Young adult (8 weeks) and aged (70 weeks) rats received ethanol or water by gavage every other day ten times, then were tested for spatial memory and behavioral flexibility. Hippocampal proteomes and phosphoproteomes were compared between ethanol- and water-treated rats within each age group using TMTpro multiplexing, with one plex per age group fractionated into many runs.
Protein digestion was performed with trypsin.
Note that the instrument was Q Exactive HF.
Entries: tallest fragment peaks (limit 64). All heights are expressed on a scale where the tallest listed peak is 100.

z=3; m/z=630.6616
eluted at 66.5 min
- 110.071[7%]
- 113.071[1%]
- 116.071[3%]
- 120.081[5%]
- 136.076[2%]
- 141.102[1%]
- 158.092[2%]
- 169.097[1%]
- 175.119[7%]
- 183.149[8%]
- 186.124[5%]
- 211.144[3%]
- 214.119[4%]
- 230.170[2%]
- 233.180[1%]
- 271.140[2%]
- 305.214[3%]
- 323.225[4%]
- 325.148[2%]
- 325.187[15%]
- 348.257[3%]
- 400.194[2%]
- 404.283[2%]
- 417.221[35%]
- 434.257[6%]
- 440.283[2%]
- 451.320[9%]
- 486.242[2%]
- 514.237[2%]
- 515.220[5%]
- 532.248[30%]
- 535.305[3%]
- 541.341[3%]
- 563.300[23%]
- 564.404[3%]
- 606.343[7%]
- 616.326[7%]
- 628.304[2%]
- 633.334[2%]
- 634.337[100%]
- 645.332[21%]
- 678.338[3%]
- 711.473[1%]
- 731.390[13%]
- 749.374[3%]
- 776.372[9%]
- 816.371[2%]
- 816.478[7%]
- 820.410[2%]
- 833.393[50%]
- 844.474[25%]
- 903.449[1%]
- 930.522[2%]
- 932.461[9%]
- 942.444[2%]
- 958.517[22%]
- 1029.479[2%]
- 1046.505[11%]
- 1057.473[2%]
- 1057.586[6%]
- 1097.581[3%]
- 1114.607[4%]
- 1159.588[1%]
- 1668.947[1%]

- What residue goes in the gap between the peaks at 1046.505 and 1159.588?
  The spacing of 113.083 matches leucine or isoleucine (L/I), whose residue mass is 113.084.

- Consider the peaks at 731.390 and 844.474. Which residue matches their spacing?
  The distance between the peaks is 113.084, which fits the residue mass of leucine or isoleucine (L/I), 113.084.

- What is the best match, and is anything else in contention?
  [TMTpro]-EEAPINVGMLN[Deamidated]GGQR [99%]

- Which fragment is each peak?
  175.119 y1 +R; 417.221 y4 +GGQ; 532.248 y5 +N[Deamidated]; 645.332 y6 +L; 776.372 y7 +M; 833.393 y8 +G; 932.461 y9 +V; 1046.505 y10 +N; 1159.588 y11 +I; 486.242 y14 3+ +EAP; 434.257 b1 +[TMTpro]-E; 563.300 b2 +E; 634.337 b3 +A; 731.390 b4 +P; 844.474 b5 +I; 958.517 b6 +N; 1057.586 b7 +V; 1114.607 b8 +G; 158.092 y1-NH3; 400.194 y4-NH3; 515.220 y5-NH3; 628.304 y6-NH3; 816.371 y8-NH3; 1029.479 y10-NH3; 616.326 b3-H2O; 1097.581 b8-NH3; 535.305 a2; 606.343 a3; 816.478 a5; 930.522 a6; 141.102 int(AP-CO); 169.097 int(AP); 183.149 int(PI-CO); 186.124 int(NV-CO); 211.144 int(PI); 214.119 int(NV); 271.140 int(NVG); 325.187 int(PIN); 305.214 whole tag